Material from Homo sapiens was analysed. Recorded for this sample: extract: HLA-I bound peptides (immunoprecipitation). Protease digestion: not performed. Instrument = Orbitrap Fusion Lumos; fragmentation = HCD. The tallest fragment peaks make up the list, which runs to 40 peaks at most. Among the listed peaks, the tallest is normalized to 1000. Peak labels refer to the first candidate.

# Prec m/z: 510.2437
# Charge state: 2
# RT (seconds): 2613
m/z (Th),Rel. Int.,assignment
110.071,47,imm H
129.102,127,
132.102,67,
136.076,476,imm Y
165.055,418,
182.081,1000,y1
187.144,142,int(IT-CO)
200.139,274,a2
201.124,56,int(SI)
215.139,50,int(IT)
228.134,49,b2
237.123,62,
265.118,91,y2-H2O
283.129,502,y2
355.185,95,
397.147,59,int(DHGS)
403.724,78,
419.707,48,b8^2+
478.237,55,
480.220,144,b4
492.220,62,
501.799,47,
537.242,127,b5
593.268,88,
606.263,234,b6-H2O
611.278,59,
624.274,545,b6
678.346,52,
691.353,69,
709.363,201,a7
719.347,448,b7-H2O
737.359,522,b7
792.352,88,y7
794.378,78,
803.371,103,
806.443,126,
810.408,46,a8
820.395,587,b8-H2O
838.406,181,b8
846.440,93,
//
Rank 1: NIDHGSITY
Confidence: near certain
Mods: none | Formula: C44H66N12O16 | Calculated monoisotopic mass: 1018.4720 Da | Precursor error: +0.9 ppm | Backbone bonds with an ion: 6 of 8 | Protein: DENN domain-containing protein 3 (DENND3, A2RUS2) | Species: Homo sapiens | Neutral mass: 1018.473 Da | Stretches of unproven order: N1-I2, D3-H4